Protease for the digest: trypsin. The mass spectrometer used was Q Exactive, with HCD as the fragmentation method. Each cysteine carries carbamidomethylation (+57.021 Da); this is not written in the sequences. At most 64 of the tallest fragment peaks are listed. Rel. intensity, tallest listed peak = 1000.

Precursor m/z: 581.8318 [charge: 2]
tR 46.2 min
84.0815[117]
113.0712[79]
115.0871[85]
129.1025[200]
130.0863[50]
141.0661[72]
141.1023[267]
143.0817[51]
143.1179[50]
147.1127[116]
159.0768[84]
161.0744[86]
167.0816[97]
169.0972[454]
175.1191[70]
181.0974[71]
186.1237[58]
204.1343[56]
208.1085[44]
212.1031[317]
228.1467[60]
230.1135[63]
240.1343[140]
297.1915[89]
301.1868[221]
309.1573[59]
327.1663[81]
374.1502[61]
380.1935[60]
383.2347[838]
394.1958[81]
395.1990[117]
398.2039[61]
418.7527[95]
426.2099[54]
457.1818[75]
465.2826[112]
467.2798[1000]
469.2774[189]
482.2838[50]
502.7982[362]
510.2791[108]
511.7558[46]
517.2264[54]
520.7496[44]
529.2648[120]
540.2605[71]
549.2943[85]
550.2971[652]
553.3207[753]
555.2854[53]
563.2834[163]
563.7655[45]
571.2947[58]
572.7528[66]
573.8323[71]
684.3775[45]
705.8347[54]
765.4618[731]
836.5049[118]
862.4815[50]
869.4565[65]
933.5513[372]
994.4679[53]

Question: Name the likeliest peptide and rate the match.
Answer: ASAPAPAKPAPGK
Estimated probability: 99%
Other candidates: none

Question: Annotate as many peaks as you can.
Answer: 84.08 imm. K-NH3; 129.10 y1-H2O; 130.09 y1-NH3; 141.07 b2-H2O; 141.10 AP-CO internal; 147.11 y1; 159.08 b2; 169.10 AP internal; 186.12 y2-H2O; 204.13 y2; 212.10 b3-H2O; 230.11 b3; 240.13 APA internal; 297.19 PAK internal; 301.19 y3; 309.16 b4-H2O; 327.17 b4; 380.19 b5-H2O; 383.23 y8^2; 398.20 b5; 418.75 y9^2; 465.28 PAPAK internal; 467.28 y10^2; 469.28 y5; 502.80 y11^2; 765.46 y8; 836.50 y9; 862.48 b10; 933.55 y10

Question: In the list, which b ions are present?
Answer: b2, b3, b4, b5 and b10.

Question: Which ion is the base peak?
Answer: Peak m/z 467.2798 -> y10^2: the last 10 residues (PAPAKPAPGK), charge 2+.